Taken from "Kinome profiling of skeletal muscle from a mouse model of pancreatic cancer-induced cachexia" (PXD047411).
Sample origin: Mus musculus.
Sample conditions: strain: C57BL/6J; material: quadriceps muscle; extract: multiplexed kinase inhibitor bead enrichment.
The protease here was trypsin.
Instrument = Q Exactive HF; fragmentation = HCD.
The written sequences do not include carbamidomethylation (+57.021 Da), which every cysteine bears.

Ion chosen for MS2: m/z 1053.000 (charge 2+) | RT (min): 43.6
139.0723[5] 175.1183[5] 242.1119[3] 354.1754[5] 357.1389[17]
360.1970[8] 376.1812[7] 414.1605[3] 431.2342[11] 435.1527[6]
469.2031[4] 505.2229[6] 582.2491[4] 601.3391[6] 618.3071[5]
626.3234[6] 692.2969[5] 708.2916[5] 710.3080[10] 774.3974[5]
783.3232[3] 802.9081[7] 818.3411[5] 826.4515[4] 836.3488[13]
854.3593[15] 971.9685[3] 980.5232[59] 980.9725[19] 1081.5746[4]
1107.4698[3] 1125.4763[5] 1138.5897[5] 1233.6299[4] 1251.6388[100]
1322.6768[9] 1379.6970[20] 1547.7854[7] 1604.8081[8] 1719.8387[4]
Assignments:
- y1 +R, 175.12
- y3 +GQ, 360.20
- y4 +A, 431.23
- y6 +GI, 601.34
- y8 +PQ, 826.45
- y10 +PG, 980.52
- y11 +T, 1081.57
- y12 +G, 1138.59
- y14 +SP, 1322.68
- y15 +G, 1379.70
- y17 +PA, 1547.79
- y17++, 774.40
- y18 +G, 1604.81
- y18++, 802.91
- y19 +D, 1719.84
- y22++ +P[Oxidation]GA, 980.97
- b10, 783.32
- b14, 1125.48
- y22-H2O++, 971.97
- b9-H2O, 708.29
- b14-H2O, 1107.47
- internal P[Oxidation]GA, 242.11
- internal P[Oxidation]GAD, 357.14
- internal P[Oxidation]GADG, 414.16
Possible identities: {"GSP[Oxidation]GADGPAGSPGTPGPQGIAGQR": "weak"}
Neutral mass: 2103.985 Da